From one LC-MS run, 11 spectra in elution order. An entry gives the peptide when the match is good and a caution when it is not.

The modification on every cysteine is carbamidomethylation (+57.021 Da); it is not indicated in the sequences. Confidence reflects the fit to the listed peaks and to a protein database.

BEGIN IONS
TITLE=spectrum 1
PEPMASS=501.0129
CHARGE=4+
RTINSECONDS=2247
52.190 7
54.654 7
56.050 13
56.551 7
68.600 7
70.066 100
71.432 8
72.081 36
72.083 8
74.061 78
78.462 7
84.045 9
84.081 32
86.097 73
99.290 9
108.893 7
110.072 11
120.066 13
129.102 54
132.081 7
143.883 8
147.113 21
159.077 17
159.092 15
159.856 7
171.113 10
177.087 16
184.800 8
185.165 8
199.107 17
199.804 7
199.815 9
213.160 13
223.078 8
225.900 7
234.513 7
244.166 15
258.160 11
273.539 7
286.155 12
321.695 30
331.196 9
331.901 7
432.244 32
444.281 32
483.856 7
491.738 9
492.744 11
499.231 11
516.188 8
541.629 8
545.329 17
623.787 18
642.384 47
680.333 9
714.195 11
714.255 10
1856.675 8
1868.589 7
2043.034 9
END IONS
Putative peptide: TPYHPNRHENLPLTSPK, 0.99
Calculated mass: 2000.0228 Da; Intensity explained: 58%; Bonds covered: 9 of 16; Species: Cryptococcus neoformans; Observed mass: 2000.022 Da
Assignments: 70.066: immonium P, 74.061: y1(2+), 86.097: immonium L/I, 129.102: y1-H2O, 642.384: y6, 432.244: y4, 84.081: immonium K-NH3, 321.695: y6(2+), 147.113: y1, 623.787: b10(2+), 199.107: b2, 545.329: y5, 244.166: y2, 110.072: immonium H, 499.231: b4, 171.113: a2, 84.045: immonium E-H2O, 680.333: b11(2+), 331.196: y3

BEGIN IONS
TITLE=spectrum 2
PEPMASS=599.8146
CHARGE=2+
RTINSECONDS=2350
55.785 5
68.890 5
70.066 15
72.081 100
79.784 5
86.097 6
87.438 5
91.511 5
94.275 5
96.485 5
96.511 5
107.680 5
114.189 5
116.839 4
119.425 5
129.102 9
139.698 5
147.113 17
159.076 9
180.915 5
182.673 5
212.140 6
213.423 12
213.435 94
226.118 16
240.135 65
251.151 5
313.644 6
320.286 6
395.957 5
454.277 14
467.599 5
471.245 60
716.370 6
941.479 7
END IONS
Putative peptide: GTVPQFDHAVK, 0.99
Calculated mass: 1197.6142 Da; Intensity explained: 59%; Bonds covered: 5 of 10; Species: Cryptococcus neoformans; Observed mass: 1197.615 Da
Assignments: 72.081: immonium V, 240.135: b3-H2O, 471.245: y8(2+), 147.113: y1, 226.118: internal-PQ, 70.066: immonium P, 454.277: y4, 159.076: b2, 129.102: y1-H2O, 941.479: y8, 716.370: y6

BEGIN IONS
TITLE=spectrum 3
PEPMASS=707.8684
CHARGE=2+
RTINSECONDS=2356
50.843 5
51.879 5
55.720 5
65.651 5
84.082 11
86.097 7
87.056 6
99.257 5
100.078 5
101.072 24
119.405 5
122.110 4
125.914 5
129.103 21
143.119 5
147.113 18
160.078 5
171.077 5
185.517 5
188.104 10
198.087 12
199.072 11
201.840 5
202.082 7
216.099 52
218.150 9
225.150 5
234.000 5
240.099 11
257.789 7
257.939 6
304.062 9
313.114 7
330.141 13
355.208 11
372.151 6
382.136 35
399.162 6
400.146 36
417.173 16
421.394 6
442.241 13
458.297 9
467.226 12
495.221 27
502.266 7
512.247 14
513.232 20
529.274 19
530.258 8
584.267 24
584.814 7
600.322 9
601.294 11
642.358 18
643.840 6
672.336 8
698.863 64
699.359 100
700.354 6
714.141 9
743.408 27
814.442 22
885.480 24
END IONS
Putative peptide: QSNSLAATLSSHAK, 0.99
Calculated mass: 1413.7212 Da; Intensity explained: 74%; Bonds covered: 13 of 13; Species: Cryptococcus neoformans; Observed mass: 1413.722 Da
Assignments: 699.359: parent-NH3(2+), 698.863: parent-H2O(2+), 216.099: b2, 400.146: b4-NH3, 743.408: y7, 101.072: a1, 584.267: b6-NH3, 885.480: y9, 814.442: y8, 129.103: y1-H2O, 513.232: b5-NH3, 529.274: y5, 642.358: y6, 147.113: y1, 417.173: b4, 512.247: b5-H2O, 442.241: y4, 330.141: b3, 198.087: b2-H2O, 199.072: b2-NH3, 355.208: y3, 601.294: b6, 84.082: immonium K-NH3, 188.104: a2, 600.322: y12(2+), 218.150: y2, 530.258: b5, 672.336: b7, 202.082: internal-SN, 502.266: a5, 86.097: immonium L/I, 313.114: b3-NH3, 399.162: b4-H2O, 643.840: y13(2+), 87.056: immonium N

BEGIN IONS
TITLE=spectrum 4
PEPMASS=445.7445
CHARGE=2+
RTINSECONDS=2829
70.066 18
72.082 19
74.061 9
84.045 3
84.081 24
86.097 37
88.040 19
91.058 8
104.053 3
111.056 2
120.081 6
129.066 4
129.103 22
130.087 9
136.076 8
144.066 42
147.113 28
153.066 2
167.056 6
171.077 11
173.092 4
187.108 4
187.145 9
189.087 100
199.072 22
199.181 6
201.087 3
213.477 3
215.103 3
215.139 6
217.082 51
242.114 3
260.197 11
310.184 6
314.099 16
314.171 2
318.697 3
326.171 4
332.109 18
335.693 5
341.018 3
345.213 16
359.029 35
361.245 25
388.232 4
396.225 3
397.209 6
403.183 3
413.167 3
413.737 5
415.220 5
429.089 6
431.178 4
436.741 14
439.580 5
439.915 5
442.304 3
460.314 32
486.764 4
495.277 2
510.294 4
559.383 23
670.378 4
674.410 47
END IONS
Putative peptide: DTDVVTLK, 0.99
Calculated mass: 889.4757 Da; Intensity explained: 70%; Bonds covered: 7 of 7; Species: Cryptococcus neoformans; Observed mass: 889.474 Da
Assignments: 189.087: a2, 217.082: b2, 674.410: y6, 86.097: immonium L/I, 460.314: y4, 147.113: y1, 361.245: y3, 84.081: immonium K-NH3, 559.383: y5, 129.103: y1-H2O, 199.072: b2-H2O, 72.082: immonium V, 88.040: a1, 332.109: b3, 314.099: b3-H2O, 436.741: parent-H2O(2+), 260.197: y2, 74.061: immonium T, 187.145: internal-TL-CO, 130.087: y1-NH3, 215.139: internal-TL, 415.220: internal-TDVV, 431.178: b4, 187.108: internal-DV-CO, 388.232: y7(2+), 215.103: internal-DV, 403.183: a4, 413.167: b4-H2O, 442.304: y4-H2O, 314.171: internal-DVV

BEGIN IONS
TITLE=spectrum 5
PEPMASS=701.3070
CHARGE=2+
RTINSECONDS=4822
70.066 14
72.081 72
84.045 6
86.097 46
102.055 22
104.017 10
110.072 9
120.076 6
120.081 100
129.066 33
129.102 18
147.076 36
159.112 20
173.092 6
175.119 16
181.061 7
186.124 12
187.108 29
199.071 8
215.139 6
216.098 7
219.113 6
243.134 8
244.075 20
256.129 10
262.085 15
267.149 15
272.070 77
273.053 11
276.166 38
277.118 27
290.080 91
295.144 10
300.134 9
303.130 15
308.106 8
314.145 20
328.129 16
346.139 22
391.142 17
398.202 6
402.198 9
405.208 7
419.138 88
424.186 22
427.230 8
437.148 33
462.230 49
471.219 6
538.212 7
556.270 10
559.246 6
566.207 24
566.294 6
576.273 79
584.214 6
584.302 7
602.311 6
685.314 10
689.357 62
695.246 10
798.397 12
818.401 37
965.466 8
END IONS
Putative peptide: ECFFELNGETR, 0.99
Calculated mass: 1400.6031 Da; Intensity explained: 64%; Bonds covered: 9 of 10; Species: Cryptococcus neoformans; Observed mass: 1400.599 Da
Assignments: 120.081: immonium F, 290.080: b2, 419.138: b3-H2O, 576.273: y5, 272.070: b2-H2O, 689.357: y6, 462.230: y4, 86.097: immonium L/I, 276.166: y2, 818.401: y7, 437.148: b3, 277.118: internal-FE, 566.207: b4-H2O, 102.055: a1, 424.186: internal-FFE, 175.119: y1, 267.149: internal-FF-CO, 262.085: a2, 295.144: internal-FF, 695.246: b5-H2O, 243.134: internal-EL, 965.466: y8, 308.106: internal-CF, 405.208: y3, 215.139: internal-EL-CO, 584.214: b4, 84.045: immonium E-H2O, 559.246: y5-NH3

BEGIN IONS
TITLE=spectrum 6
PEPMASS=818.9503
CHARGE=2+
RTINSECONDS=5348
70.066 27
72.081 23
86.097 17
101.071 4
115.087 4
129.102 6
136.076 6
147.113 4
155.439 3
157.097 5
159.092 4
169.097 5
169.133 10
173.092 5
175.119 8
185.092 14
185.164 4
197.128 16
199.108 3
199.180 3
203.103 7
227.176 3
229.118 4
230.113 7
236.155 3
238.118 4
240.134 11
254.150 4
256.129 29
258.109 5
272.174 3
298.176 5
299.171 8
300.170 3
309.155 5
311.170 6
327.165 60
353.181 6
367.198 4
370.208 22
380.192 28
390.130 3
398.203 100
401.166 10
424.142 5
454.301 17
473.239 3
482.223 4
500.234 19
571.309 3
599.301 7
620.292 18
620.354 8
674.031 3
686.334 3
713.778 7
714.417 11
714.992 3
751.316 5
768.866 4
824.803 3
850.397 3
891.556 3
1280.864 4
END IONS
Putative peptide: SPAAAPESVLPYPPIK, 0.90
Calculated mass: 1635.8872 Da; Intensity explained: 65%; Bonds covered: 7 of 15; Species: Cryptococcus neoformans; Observed mass: 1635.886 Da
Assignments: 398.203: b5, 327.165: b4, 256.129: b3, 380.192: b5-H2O, 70.066: immonium P, 72.081: immonium V, 370.208: a5, 86.097: immonium L/I, 454.301: y4, 185.092: b2, 240.134: internal-PAA, 714.417: y6, 299.171: a4, 620.354: y11(2+), 311.170: internal-PAAA, 129.102: y1-H2O, 136.076: immonium Y, 157.097: a2, 309.155: b4-H2O, 169.097: internal-PA, 238.118: b3-H2O, 147.113: y1

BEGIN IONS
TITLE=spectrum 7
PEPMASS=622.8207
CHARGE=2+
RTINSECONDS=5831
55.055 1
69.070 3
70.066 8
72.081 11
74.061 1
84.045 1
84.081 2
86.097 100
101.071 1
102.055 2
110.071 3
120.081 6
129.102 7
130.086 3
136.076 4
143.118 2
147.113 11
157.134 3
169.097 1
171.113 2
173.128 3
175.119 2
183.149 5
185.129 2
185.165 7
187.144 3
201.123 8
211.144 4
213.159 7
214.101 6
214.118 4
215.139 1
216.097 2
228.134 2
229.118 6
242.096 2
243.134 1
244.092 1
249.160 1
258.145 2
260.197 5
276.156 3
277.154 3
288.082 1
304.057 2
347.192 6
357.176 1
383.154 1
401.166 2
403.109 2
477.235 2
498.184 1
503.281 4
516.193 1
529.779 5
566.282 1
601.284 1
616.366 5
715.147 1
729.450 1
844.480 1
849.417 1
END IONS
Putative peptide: IDGDDILNELK, 0.99
Calculated mass: 1243.6296 Da; Intensity explained: 61%; Bonds covered: 8 of 10; Species: Cryptococcus neoformans; Observed mass: 1243.627 Da
Assignments: 86.097: immonium L/I, 147.113: y1, 201.123: a2, 129.102: y1-H2O, 229.118: b2, 260.197: y2, 616.366: y5, 503.281: y4, 130.086: y1-NH3, 84.081: immonium K-NH3, 216.097: internal-NE-CO, 228.134: internal-LN, 403.109: internal-DGDD, 102.055: immonium E, 258.145: a3, 401.166: b4, 566.282: y10(2+), 84.045: immonium E-H2O, 498.184: b5-H2O, 516.193: b5, 244.092: internal-NE, 288.082: internal-DGD, 243.134: internal-EL, 357.176: internal-LNE, 844.480: y7, 729.450: y6, 383.154: b4-H2O, 215.139: internal-EL-CO

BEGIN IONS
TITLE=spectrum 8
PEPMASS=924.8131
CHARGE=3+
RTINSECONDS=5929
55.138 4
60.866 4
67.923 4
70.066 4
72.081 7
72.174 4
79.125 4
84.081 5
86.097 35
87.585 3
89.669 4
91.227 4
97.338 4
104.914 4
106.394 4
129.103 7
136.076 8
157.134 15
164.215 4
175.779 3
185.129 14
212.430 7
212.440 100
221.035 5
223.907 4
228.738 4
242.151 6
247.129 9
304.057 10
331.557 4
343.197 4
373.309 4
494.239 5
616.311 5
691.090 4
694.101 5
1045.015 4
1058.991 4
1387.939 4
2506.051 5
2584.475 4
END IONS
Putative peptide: LAGTCIIVATEGNKIMIPDGTNLENK, 0.60
Observed mass: 2771.417 Da
Assignments: 86.097: immonium L/I, 157.134: a2, 185.129: b2, 72.081: immonium V, 129.103: y1-H2O, 242.151: b3, 494.239: y9(2+), 616.311: b6, 84.081: immonium K-NH3, 343.197: b4, 70.066: immonium P

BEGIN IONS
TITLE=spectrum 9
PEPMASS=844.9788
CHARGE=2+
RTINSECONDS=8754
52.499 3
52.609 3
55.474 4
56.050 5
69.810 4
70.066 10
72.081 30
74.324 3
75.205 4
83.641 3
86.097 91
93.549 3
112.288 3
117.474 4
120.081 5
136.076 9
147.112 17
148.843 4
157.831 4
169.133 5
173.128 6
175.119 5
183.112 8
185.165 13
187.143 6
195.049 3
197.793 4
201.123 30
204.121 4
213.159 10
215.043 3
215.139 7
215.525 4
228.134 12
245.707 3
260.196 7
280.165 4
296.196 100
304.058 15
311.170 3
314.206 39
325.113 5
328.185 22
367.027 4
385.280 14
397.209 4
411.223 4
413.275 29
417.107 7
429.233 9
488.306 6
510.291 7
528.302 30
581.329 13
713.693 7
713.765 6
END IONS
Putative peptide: VTIVDPVSNYIDLLK, 0.99
Calculated mass: 1687.9396 Da; Intensity explained: 77%; Bonds covered: 7 of 14; Species: Cryptococcus neoformans; Observed mass: 1687.943 Da
Assignments: 296.196: b3-H2O, 86.097: immonium L/I, 314.206: b3, 72.081: immonium V, 201.123: b2, 528.302: b5, 413.275: b4, 328.185: internal-IVD, 147.112: y1, 385.280: a4, 185.165: internal-IV-CO, 581.329: y10(2+), 213.159: internal-IV, 70.066: immonium P, 136.076: immonium Y, 429.233: internal-TIVD, 183.112: b2-H2O, 215.139: internal-TI, 260.196: y2, 510.291: b5-H2O, 173.128: a2, 187.143: internal-TI-CO, 488.306: y4, 411.223: internal-VDPV

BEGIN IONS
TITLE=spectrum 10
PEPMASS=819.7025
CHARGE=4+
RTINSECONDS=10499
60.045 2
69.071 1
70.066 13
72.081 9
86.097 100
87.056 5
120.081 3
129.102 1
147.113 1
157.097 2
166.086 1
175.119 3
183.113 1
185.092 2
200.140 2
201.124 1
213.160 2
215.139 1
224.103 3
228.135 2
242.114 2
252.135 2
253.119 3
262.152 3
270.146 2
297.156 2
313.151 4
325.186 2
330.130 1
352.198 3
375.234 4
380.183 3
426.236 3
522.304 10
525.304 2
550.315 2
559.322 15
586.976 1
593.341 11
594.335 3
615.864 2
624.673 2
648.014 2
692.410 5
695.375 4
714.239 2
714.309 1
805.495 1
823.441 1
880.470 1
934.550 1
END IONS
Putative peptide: TIHIETPWGKPSSPINISSLPSGALVAFISR, 0.99
Calculated mass: 3274.7714 Da; Intensity explained: 88%; Bonds covered: 14 of 30; Species: Cryptococcus neoformans; Observed mass: 3274.781 Da
Assignments: 86.097: immonium L/I, 559.322: y11(2+), 70.066: immonium P, 593.341: y5, 522.304: y4, 72.081: immonium V, 692.410: y6, 87.056: immonium N, 313.151: internal-PSGA, 695.375: b6, 375.234: y3, 262.152: y2, 175.119: y1, 120.081: immonium F, 426.236: internal-PSGAL, 224.103: internal-PSG-H2O, 352.198: b3, 228.135: internal-IN, 185.092: internal-PS, 213.160: internal-LV, 157.097: internal-PS-CO, 525.304: internal-PINIS, 60.045: immonium S, 200.140: internal-IN-CO, 242.114: internal-PSG, 550.315: y11-H2O(2+), 624.673: b17(3+), 325.186: internal-PIN, 615.864: y12(2+), 183.113: internal-IS-H2O, 586.976: b16(3+), 201.124: internal-IS, 805.495: y7, 215.139: b2

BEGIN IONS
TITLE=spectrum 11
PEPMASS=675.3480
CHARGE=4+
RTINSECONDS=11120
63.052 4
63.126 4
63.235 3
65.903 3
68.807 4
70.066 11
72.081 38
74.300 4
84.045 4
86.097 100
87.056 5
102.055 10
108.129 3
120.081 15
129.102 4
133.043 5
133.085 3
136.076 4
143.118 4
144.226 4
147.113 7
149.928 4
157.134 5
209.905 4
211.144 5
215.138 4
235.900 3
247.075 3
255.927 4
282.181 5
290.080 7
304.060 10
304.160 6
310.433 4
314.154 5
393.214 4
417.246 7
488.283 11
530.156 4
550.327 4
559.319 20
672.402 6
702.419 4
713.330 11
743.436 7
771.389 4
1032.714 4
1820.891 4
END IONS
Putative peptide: LPDNLSFEEGALCEPLAVALAALER, 0.90
Calculated mass: 2697.3684 Da; Intensity explained: 66%; Bonds covered: 7 of 24; Species: Cryptococcus neoformans; Observed mass: 2697.363 Da
Assignments: 86.097: immonium L/I, 72.081: immonium V, 559.319: y5, 120.081: immonium F, 70.066: immonium P, 488.283: y4, 102.055: immonium E, 417.246: y3, 743.436: y7, 290.080: internal-CE, 304.160: y2, 672.402: y6, 211.144: b2, 87.056: immonium N, 133.043: immonium C(cam), 282.181: internal-PLA, 84.045: immonium E-H2O

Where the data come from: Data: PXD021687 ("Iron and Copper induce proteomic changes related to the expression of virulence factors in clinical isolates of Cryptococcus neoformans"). The sample was sourced from Cryptococcus neoformans VNI. The study asks how combined iron and copper exposure changes the cytoplasmic proteome of two clinical isolates of Cryptococcus neoformans var. grubii VNI with high and low pathogenicity. Each isolate was grown in minimal medium with or without 50 µM iron plus 500 µM copper, in four biological replicates, and the conditions were compared by label-free quantitative proteomics. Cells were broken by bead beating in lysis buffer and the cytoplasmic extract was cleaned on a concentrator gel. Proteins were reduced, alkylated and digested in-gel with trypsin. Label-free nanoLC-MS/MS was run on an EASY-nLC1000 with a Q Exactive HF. The sample: strain: clinical isolate 2807 (VNI); material: cytoplasmic protein extract of yeast cells; medium: minimal medium. The digestion used trypsin. Analysis was carried out on Q Exactive HF.